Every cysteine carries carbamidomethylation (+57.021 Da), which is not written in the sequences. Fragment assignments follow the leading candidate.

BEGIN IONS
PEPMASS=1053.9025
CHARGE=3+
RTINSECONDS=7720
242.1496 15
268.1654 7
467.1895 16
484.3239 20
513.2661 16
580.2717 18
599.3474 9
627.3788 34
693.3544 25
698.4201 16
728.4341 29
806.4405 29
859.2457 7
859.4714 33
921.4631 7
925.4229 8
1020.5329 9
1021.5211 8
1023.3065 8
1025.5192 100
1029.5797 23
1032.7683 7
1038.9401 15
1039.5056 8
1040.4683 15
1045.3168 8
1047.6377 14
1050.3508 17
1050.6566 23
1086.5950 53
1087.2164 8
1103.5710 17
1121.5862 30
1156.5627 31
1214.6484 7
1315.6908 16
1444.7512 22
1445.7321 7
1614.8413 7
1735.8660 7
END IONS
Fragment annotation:
- y5+, 627.3788
- y6+, 728.4341
- y7+, 859.4714
- y9+, 1029.5797
- y10+, 1086.5950
- y11+, 1214.6484
- y12+, 1315.6908
- y13+, 1444.7512
- y15+, 1614.8413
- b4+, 467.1895
- b5+, 580.2717
- b6+, 693.3544
- b7+, 806.4405
- b8+, 921.4631
- b9+, 1020.5329
- b10+, 1121.5862
- b10-H2O+, 1103.5710
First choice: DHDVLLIDVTPLTLGIETQGGIMTPLIER (prob. 99%)
Formula: C140H235N35O45S | Monoisotopic mass: 3158.6897 Da | Intensity explained: 50% | Bonds covered: 16 of 28 | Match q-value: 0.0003 | From protein: Bip (GL50803_0017121, A0A644F4P9) | Precursor neutral mass: 3158.686 Da | Residues whose order the peaks leave open: D1-V4, P11-L14, G15-I16, G21-I22, P25-R29

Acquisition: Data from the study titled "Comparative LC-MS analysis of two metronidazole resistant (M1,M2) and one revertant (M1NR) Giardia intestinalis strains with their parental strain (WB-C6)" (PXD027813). The sample derives from Giardia lamblia ATCC 50803. The sample: material: trophozoite cells; medium: TYI-S-33; strain: WB-C6; genotype: parental, metronidazole sensitive. Digestion protease: trypsin. Instrument and fragmentation method: Q Exactive Plus, HCD.